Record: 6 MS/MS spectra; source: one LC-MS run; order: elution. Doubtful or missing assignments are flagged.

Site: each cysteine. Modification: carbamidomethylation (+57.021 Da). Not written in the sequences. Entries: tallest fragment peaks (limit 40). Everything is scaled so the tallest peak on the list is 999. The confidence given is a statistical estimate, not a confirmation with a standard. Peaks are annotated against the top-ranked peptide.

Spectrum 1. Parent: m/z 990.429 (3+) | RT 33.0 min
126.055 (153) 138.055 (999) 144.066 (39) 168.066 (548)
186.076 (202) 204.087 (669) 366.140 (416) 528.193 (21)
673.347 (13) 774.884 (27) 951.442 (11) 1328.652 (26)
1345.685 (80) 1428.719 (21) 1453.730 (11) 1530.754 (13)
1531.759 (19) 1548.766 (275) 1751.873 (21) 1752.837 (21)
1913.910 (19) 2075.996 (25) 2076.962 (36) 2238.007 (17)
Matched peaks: no assignments
Match: unknown

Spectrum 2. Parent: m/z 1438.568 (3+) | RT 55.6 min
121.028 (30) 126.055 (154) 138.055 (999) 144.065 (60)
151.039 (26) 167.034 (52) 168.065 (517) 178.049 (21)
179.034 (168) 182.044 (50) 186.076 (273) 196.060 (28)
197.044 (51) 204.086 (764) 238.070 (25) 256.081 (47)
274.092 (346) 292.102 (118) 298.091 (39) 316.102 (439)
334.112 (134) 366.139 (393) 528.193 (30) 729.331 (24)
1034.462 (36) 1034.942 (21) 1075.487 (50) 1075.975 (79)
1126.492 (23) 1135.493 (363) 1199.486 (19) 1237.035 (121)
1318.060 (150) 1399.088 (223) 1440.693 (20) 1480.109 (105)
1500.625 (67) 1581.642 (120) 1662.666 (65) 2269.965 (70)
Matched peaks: no assignments
Match: unassigned

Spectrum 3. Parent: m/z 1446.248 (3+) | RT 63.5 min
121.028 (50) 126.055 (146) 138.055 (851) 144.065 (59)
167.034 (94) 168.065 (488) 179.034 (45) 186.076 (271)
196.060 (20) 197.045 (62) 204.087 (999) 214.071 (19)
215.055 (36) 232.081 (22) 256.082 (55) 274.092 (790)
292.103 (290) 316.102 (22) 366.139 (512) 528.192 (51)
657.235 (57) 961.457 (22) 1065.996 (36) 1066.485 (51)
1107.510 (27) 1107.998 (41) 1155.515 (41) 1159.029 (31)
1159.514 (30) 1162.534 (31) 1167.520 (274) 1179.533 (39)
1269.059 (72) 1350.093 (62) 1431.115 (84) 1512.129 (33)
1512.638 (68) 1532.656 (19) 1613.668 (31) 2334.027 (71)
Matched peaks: no assignments
Match: no confident match

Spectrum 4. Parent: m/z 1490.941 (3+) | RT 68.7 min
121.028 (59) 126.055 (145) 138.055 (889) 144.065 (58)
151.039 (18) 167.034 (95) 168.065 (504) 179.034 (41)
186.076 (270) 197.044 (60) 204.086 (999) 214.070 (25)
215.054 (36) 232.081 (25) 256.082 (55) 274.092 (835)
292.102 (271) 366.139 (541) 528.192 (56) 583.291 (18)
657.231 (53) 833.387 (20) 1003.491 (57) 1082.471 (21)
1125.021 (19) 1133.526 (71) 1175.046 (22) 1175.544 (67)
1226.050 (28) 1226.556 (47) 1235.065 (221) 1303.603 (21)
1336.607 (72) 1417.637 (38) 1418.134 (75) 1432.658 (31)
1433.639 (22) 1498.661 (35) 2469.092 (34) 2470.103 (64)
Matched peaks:
* 583.291 = y5
* 833.387 = y7 +SY
* 1003.491 = y9 +GL
* 1175.544 = y11 +GD
* 1303.603 = y13 +GA
* 1432.658 = y14 +E
* 1433.639 = b15
* 138.055 = oxonium HexNAc fragment
* 144.065 = oxonium HexNAc fragment
* 168.065 = oxonium HexNAc-2H2O
* 186.076 = oxonium HexNAc-H2O
* 204.086 = oxonium HexNAc
* 274.092 = oxonium NeuAc-H2O
* 292.102 = oxonium NeuAc
* 366.139 = oxonium HexHexNAc
* 528.192 = oxonium Hex2HexNAc
* 657.231 = oxonium HexHexNAcNeuAc
* 1133.526 = Y0²⁺
* 1235.065 = Y1²⁺
* 1336.607 = Y2²⁺
* 1417.637 = Y3²⁺
* 1498.661 = Y4²⁺
* 2469.092 = Y1
* 1418.134 = Y3²⁺ iso1
* 2470.103 = Y1 iso1
Match: LN[Glycan:HexNAc4Hex5NeuAc2]VSGFTDEGAGDGLSYHNGQK
Match probability: 90%
Other contenders: none in contention

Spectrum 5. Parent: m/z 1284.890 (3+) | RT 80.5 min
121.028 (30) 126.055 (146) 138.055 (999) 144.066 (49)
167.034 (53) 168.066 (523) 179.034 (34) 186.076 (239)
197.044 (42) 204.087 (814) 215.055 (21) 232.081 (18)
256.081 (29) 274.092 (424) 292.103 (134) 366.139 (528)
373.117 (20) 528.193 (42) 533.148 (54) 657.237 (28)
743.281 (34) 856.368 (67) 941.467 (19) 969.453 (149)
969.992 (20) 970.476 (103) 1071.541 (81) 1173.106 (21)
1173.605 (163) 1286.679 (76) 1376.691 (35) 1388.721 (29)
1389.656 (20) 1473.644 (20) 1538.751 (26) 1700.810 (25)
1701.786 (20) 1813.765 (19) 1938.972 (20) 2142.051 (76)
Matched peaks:
* 373.117 = b3 +CPD
* 533.148 = b4 +C
* 743.281 = b6 +PI
* 856.368 = b7 +L
* 969.453 = b8 +I
* 1389.656 = b12-H2O
* 138.055 = oxonium HexNAc fragment
* 144.066 = oxonium HexNAc fragment
* 168.066 = oxonium HexNAc-2H2O
* 186.076 = oxonium HexNAc-H2O
* 204.087 = oxonium HexNAc
* 274.092 = oxonium NeuAc-H2O
* 292.103 = oxonium NeuAc
* 366.139 = oxonium HexHexNAc
* 528.193 = oxonium Hex2HexNAc
* 657.237 = oxonium HexHexNAcNeuAc
* 969.992 = Y0²⁺
* 1938.972 = Y0
* 2142.051 = Y1
Match: CPDCPILIPLN[Glycan:HexNAc4Hex5NeuAc1]NTNGLK
Match probability: 90%
Other contenders: none in contention

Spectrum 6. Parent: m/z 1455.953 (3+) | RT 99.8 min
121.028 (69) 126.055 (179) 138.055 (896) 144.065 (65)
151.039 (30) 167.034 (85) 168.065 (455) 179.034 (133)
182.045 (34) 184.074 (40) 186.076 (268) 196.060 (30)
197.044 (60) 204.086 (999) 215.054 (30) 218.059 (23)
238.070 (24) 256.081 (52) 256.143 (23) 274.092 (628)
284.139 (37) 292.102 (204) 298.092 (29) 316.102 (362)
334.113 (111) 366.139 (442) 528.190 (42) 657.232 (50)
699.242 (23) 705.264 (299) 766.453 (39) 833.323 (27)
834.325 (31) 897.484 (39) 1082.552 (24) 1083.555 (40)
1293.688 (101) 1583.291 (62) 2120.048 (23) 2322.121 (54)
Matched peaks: no assignments
Match: no confident match

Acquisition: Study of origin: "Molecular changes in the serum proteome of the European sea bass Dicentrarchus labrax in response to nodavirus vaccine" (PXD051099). Organism of origin: Dicentrarchus labrax. Cleavage enzyme: trypsin. Mass spectrometer: Orbitrap Exploris 480.